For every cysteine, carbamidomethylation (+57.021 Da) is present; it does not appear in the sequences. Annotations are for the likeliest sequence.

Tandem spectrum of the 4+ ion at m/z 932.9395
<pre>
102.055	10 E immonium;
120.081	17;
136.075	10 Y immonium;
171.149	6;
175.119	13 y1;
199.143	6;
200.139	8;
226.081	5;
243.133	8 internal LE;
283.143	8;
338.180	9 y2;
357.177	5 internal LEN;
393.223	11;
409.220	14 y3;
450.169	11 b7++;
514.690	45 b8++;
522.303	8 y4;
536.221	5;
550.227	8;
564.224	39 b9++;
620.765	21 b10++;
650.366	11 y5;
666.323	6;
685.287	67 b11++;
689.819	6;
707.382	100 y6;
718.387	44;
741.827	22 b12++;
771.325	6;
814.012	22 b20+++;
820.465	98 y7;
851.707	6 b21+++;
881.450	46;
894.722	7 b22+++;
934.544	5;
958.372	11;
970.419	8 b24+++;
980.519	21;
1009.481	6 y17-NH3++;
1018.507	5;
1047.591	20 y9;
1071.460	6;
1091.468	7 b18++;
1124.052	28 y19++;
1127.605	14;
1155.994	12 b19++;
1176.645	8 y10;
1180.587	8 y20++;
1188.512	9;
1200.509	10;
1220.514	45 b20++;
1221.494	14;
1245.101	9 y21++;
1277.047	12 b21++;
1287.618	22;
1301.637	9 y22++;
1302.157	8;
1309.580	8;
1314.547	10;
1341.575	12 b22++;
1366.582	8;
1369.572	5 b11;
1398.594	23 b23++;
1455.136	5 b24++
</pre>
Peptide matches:
* (ac)-GDM(ox)RDHEEVLEIPDRDSEEELENIIGQIAYR 99%
PTMs: acetylation on the N-terminus and oxidation on M3
Chemical formula: C156H246N44O60S
Calculated mass: 3727.7272 Da
Mass error: +0.5 ppm
Intensity explained: 69%
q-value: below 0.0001
Protein match: Band 3 anion transport protein (Slc4a1, P04919)
Order not shown by the fragments: G1-E7, P13-E18
Likely also present: YFAGNLASGGAAGATSLCFVYPLDFAR [z=3] - y3 393.223, b6 666.323, y6 718.387, y7 881.450, y8 980.519, y10 1287.618

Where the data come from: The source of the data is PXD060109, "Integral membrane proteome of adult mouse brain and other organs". The sample is from Mus musculus. Sample conditions: genotype: wild type; material: spleen; extract: integral membrane fraction (carbonate-extracted); time: adult. The proteins were cleaved with trypsin.